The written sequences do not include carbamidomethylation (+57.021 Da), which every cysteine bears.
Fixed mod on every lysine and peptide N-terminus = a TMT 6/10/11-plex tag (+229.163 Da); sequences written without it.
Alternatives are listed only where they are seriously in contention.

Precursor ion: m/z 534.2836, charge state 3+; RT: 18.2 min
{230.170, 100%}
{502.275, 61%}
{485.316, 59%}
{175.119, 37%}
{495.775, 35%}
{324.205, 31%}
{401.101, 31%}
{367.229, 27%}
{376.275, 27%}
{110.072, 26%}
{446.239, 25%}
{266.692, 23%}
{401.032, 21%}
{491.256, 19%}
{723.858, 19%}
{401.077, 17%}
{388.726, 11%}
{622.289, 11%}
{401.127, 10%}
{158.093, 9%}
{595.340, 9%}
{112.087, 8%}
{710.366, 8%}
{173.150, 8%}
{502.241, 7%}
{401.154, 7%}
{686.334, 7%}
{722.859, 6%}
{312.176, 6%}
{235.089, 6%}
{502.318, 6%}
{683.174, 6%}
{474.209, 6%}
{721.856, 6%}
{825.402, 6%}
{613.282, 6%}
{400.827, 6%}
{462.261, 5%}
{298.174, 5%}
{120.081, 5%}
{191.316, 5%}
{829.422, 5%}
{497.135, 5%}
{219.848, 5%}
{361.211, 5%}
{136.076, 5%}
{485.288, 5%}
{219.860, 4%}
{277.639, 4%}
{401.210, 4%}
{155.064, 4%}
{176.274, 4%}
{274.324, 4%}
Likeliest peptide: HLDDDEDRK
Conf.: confident, 99%
Not ruled out: nothing close
Modified residues: only the fixed ones; Formula: C61[13C]8H111N17[15N]2O24; Precursor error: +2.0 ppm; Share of listed intensity explained: 39%; Protein match: Protein CASC3 (Casc3, Q8K3X0); Protein positions: 166-174; Organism: Rattus norvegicus; Order taken from the database: L2-D3
Labelled peaks:
* 230.17 = intact tag
* 324.21 = y3++
* 367.23 = b1+
* 376.28 = y1+
* 110.07 = immonium H
* 446.24 = y5++
* 266.69 = y2++
* 388.73 = y4++
* 595.34 = b3+
* 112.09 = immonium R-NH3
* 710.37 = b4+
* 613.28 = b8++
* 298.17 = b3++

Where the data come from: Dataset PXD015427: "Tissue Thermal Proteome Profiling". The origin of the sample is Rattus norvegicus. The peptides result from digestion with trypsin. The measurements used Q Exactive as the mass spectrometer and HCD for fragmentation.